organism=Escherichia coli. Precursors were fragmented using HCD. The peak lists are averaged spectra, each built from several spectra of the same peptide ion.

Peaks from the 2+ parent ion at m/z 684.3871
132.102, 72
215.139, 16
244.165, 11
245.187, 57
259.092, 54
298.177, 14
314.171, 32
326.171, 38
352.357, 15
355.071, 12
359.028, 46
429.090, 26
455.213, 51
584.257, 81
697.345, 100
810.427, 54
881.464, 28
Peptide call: Q[Gln->pyro-Glu]TIEELLALELL
Est. probability: 99%
Other possibilities: none in contention
Modifications: cyclisation to pyroglutamate on Q1 | Calculated mass: 1366.7595 Da | Cleavages seen: 8 of 11 | Protein: Diaminopimelate decarboxylase (lysA, P00861)
Peak labels:
132.102, 72 [y1]
215.139, 16 [internal TI]
244.165, 11 [unknown]
245.187, 57 [y2]
259.092, 54 [internal EE]
298.177, 14 [a3]
314.171, 32 [internal ALE]
326.171, 38 [b3]
352.357, 15 [unknown]
355.071, 12 [unknown]
359.028, 46 [unknown]
429.090, 26 [unknown]
455.213, 51 [b4]
584.257, 81 [b5]
697.345, 100 [b6]
810.427, 54 [b7]
881.464, 28 [b8]